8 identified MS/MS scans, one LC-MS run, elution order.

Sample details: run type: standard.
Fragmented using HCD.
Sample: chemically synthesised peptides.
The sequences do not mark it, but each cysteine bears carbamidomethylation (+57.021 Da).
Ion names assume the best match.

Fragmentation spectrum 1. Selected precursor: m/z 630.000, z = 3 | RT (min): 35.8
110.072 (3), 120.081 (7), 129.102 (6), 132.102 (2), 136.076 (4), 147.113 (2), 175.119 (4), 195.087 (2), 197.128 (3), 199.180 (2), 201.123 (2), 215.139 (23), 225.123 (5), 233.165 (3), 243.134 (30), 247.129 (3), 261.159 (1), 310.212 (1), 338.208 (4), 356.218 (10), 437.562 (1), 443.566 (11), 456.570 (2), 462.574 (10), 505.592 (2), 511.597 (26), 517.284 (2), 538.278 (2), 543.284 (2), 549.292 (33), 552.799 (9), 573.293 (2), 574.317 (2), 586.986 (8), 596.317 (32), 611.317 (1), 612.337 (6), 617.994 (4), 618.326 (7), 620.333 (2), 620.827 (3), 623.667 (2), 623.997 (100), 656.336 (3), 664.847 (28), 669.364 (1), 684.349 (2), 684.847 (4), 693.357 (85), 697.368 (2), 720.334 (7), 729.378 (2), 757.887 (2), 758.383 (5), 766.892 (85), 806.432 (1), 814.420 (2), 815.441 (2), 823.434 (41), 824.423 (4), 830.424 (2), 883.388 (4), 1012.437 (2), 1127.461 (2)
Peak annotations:
175.119,y1 +R
517.284,y9^2
552.799,y10^2 +A
596.317,y11^2 +S
664.847,y12^2 +H
693.357,y13^2 +G
766.892,y14^2 +F
511.597,y14^3
823.434,y15^2 +L
549.292,y15^3
586.986,y16^3 +L
243.134,b2 +EL
356.218,b3 +L
697.368,b6 +FGH
729.378,y6-NH3
830.424,y7-NH3
656.336,y12-NH3^2
684.349,y13-H2O^2
684.847,y13-NH3^2
757.887,y14-H2O^2
758.383,y14-NH3^2
225.123,b2-H2O
338.208,b3-H2O
215.139,a2
623.997,precursor-H2O^3
195.087,internal GH
201.123,internal VT
233.165,internal LF-CO
261.159,internal LF
110.072,imm H
120.081,imm F
Candidate: ELLFGHSASVTCLARAR, 99%
Elemental formula: C81H134N26O24S
Cleavages seen: 9 of 16

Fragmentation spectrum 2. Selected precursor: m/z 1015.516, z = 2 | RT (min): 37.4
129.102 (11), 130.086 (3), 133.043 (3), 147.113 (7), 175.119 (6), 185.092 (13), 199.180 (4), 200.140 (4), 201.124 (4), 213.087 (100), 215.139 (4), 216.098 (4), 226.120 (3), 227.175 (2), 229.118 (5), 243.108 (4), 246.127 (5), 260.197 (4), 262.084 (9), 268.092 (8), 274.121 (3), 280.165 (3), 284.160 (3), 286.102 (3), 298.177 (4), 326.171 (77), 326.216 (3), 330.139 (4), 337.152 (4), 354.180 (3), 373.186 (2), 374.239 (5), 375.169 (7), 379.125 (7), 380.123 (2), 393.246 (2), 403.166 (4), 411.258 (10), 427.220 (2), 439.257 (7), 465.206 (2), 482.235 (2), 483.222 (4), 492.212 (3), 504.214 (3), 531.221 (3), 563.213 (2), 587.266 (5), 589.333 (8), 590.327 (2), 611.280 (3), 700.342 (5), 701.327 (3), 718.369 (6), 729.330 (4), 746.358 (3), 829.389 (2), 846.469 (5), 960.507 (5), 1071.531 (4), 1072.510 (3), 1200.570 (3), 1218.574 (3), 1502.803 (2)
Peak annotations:
147.113,y1 +K
260.197,y2 +I
374.239,y3 +N
589.333,y5 +SQ
718.369,y6 +E
846.469,y7 +K
960.507,y8 +N
213.087,b2 +PD
326.171,b3 +L
439.257,b4 +I
700.342,b6 +TC
129.102,y1-H2O
130.086,y1-NH3
1071.531,y9-NH3
1200.570,y10-NH3
185.092,a2
298.177,a3
411.258,a4
199.180,internal LI-CO
201.124,internal DL-CO
215.139,internal IT
216.098,internal SQ
227.175,internal LI
229.118,internal DL
243.108,internal QN
246.127,internal CL-CO
262.084,internal TC
274.121,internal CL
330.139,internal SQN
375.169,internal ITC
403.166,internal CLE
504.214,internal TCLE
531.221,internal CLEQ
133.043,imm C(cam)
Candidate: PDLITCLEQNKESQNIK, 99%
Elemental formula: C85H144N24O31S
Cleavages seen: 11 of 16

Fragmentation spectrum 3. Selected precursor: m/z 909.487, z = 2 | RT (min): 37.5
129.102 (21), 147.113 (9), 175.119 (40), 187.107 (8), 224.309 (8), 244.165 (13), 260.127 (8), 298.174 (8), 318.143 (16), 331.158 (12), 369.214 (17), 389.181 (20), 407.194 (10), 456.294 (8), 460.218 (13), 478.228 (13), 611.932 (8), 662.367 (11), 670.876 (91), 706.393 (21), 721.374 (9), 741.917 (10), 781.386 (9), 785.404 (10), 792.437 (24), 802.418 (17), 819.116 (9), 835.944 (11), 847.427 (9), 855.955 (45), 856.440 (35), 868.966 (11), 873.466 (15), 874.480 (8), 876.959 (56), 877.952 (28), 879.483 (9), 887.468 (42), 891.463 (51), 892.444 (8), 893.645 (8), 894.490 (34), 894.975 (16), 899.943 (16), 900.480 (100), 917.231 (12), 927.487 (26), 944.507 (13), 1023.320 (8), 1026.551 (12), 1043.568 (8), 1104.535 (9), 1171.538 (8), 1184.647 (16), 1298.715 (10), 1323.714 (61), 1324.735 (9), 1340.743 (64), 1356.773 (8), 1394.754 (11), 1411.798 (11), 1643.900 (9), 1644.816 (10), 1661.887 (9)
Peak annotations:
175.119,y1 +R
802.418,y6
873.466,y7 +A
944.507,y8 +A
1043.568,y9 +V
1340.743,y12 +PSL
670.876,y12^2
1411.798,y13 +A
706.393,y13^2
741.917,y14^2 +A
792.437,y15^2 +T
835.944,y16^2 +S
407.194,b4
478.228,b5 +A
874.480,b9
785.404,y6-NH3
1026.551,y9-NH3
1323.714,y12-NH3
662.367,y12-NH3^2
1394.754,y13-NH3
318.143,b3-H2O
389.181,b4-H2O
460.218,b5-H2O
856.440,b9-H2O
927.487,b10-H2O
900.480,precursor-H2O^2
260.127,internal STA
298.174,internal PSL
369.214,internal APSL
Candidate: FSTAAPSLVAASPRTWR, 99%
Elemental formula: C82H128N24O23
Cleavages seen: 10 of 16

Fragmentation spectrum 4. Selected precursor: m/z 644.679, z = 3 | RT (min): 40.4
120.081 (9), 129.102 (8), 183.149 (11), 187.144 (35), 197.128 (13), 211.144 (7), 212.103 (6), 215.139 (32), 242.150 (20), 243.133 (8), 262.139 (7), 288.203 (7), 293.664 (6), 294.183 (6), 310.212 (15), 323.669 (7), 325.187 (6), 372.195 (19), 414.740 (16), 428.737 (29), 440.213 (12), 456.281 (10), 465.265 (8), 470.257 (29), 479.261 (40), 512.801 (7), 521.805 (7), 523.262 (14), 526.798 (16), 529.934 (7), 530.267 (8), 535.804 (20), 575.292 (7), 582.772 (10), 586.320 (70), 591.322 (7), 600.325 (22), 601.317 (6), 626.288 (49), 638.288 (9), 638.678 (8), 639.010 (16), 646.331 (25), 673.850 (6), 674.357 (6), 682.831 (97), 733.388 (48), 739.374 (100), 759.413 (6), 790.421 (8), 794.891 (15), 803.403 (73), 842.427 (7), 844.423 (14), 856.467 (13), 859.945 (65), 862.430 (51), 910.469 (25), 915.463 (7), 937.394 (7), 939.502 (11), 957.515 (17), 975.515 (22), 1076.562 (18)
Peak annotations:
262.139,y2 +DK
586.320,y5 +PNL
293.664,y5^2
733.388,y6 +F
862.430,y7 +E
975.515,y8 +I
1076.562,y9 +T
575.292,b5
646.331,b6 +A
323.669,b6^2
372.195,b7^2 +P
856.467,b8 +L
428.737,b8^2
957.515,b9 +T
479.261,b9^2
535.804,b10^2 +I
600.325,b11^2 +E
129.102,y1-H2O
844.423,y7-H2O
530.267,y9-NH3^2
939.502,b9-H2O
470.257,b9-H2O^2
526.798,b10-H2O^2
591.322,b11-H2O^2
638.678,precursor-H2O^3
183.149,internal PL-CO
187.144,internal LT-CO
197.128,internal LT-H2O
211.144,internal PL
212.103,internal PN
215.139,internal LT
243.133,internal IE
325.187,internal PNL
440.213,internal PNLD
120.081,imm F
639.010,precursor-H2O^3 isotope
Candidate: PPKHDAPLTIEFPNLDK, 99%
Elemental formula: C89H138N22O26
Cleavages seen: 9 of 16

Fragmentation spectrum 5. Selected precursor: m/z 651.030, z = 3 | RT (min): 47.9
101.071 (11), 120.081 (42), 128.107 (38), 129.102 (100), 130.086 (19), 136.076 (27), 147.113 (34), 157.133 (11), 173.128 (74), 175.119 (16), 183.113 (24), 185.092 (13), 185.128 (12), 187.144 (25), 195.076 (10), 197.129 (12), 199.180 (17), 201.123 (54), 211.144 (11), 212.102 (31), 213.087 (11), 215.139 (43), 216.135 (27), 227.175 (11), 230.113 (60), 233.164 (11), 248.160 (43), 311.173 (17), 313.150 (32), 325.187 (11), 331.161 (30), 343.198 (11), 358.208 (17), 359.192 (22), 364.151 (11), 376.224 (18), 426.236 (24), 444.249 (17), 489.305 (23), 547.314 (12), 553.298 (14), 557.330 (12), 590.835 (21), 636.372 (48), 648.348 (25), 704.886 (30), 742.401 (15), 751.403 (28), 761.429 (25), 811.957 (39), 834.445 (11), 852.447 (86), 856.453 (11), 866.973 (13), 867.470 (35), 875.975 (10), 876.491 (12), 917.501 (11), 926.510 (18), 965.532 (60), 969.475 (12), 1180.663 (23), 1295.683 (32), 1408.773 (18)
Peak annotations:
147.113,y1 +K
248.160,y2 +T
376.224,y3 +Q
489.305,y4 +L
636.372,y5 +F
751.403,y6 +D
852.447,y7 +T
965.532,y8 +I
547.314,y9^2 +K
1180.663,y10 +S
590.835,y10^2
1295.683,y11 +D
648.348,y11^2
1408.773,y12 +I
704.886,y12^2
761.429,y13^2 +L
811.957,y14^2 +T
875.975,y15^2 +Q
926.510,y16^2 +T
201.123,b2 +VT
129.102,y1-H2O
130.086,y1-NH3
358.208,y3-H2O
359.192,y3-NH3
834.445,y7-H2O
866.973,y15-H2O^2
867.470,y15-NH3^2
917.501,y16-H2O^2
183.113,b2-H2O
311.173,b3-H2O
173.128,a2
187.144,internal TL-CO
197.129,internal TL-H2O
199.180,internal LI-CO
212.102,internal TQ-H2O
215.139,internal TL
216.135,internal SK
227.175,internal LI
230.113,internal TQ
313.150,internal TQT-H2O
325.187,internal QTL-H2O
331.161,internal TQT
343.198,internal QTL
364.151,internal TDF
444.249,internal TQTL
101.071,imm Q
120.081,imm F
Candidate: VTQTLIDSKITDFLQTK, 99%
Elemental formula: C87H147N21O29
Cleavages seen: 16 of 16

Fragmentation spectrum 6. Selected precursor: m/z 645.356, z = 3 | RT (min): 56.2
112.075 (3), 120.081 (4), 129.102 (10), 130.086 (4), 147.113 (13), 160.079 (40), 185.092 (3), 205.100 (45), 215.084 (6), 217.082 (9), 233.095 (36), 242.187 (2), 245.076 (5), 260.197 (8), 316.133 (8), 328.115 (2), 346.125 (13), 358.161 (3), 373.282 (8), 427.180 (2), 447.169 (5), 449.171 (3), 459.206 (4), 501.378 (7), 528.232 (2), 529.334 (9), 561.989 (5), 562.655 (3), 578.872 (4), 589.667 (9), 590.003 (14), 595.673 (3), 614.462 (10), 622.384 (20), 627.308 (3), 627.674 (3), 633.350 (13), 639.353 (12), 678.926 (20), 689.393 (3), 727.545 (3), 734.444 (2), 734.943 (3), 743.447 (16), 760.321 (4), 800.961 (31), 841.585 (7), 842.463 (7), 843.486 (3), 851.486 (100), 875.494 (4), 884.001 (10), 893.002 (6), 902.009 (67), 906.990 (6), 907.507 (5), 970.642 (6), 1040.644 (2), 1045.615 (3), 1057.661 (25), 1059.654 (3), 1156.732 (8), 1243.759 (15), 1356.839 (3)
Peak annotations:
147.113,y1 +K
260.197,y2 +L
373.282,y3 +L
501.378,y4 +K
614.462,y5 +L
727.545,y6 +I
841.585,y7 +N
1057.661,y9 +SE
529.334,y9^2
1156.732,y10 +V
578.872,y10^2
1243.759,y11 +S
622.384,y11^2
1356.839,y12 +L
678.926,y12^2
743.447,y13^2 +E
800.961,y14^2 +D
851.486,y15^2 +T
902.009,y16^2 +T
233.095,b2 +MT
449.171,b4 +TD
129.102,y1-H2O
130.086,y1-NH3
242.187,y2-H2O
1040.644,y9-NH3
734.444,y13-H2O^2
893.002,y16-H2O^2
215.084,b2-H2O
316.133,b3-H2O
760.321,b7-H2O
205.100,a2
639.353,precursor-H2O^3
217.082,internal TD
245.076,internal DE
328.115,internal TDE-H2O
346.125,internal TDE
358.161,internal DEL
447.169,internal TTDE
459.206,internal TDEL
734.943,y13-H2O^2 isotope
Candidate: MTTDELSVSENILKLLK, 99%
Elemental formula: C84H148N20O29S
Cleavages seen: 15 of 16

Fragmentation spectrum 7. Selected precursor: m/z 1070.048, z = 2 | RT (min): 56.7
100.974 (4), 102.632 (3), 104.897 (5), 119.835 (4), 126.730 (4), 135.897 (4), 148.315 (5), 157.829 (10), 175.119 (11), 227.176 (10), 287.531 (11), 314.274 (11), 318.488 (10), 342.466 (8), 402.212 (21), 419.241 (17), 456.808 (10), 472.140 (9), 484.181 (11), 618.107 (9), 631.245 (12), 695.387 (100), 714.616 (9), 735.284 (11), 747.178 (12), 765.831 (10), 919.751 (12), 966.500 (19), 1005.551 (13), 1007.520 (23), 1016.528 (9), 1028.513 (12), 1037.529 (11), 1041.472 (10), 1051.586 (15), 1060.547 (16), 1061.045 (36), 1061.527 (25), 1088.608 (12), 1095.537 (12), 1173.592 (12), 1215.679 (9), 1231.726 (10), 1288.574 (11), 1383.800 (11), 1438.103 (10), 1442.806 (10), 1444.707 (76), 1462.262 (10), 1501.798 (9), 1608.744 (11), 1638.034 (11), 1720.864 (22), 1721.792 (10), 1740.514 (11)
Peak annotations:
175.119,y1 +R
419.241,y3 +PF
1173.592,y9
227.176,b2 +LL
695.387,b6
966.500,b8 +RD
1444.707,b12
1720.864,b14 +YL
402.212,y3-NH3
1061.045,precursor-H2O^2
1061.527,precursor-NH3^2
Candidate: LLFSFSRDYSLDYLPFR, 90%
Elemental formula: C103H147N23O27
Cleavages seen: 6 of 16

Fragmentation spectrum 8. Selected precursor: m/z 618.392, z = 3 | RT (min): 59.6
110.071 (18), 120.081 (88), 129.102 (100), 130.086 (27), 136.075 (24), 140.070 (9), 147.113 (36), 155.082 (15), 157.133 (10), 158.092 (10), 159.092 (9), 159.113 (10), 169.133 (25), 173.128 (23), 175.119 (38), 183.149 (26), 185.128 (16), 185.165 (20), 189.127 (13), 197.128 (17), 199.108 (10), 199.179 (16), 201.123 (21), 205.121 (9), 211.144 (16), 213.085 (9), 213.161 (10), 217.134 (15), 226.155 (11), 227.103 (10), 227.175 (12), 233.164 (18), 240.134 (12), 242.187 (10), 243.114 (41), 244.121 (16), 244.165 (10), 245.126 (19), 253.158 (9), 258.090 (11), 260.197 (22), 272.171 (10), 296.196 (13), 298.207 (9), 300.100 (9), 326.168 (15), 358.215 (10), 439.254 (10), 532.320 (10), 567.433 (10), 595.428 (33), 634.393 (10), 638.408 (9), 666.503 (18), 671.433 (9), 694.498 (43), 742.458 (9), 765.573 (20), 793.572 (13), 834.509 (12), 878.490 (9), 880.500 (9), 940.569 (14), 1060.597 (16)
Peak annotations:
147.113,y1 +K
260.197,y2 +L
634.393,y6
834.509,y8 +SL
1060.597,y10 +PE
595.428,b5
694.498,b6 +V
793.572,b7 +V
129.102,y1-H2O
130.086,y1-NH3
242.187,y2-H2O
233.164,b4-NH3^2
567.433,a5
666.503,a6
765.573,a7
296.196,internal VVP
326.168,internal VPE
120.081,imm F
Candidate: RLIVIVVPESLGFGLLK, 90%
Elemental formula: C89H153N21O21
Cleavages seen: 7 of 16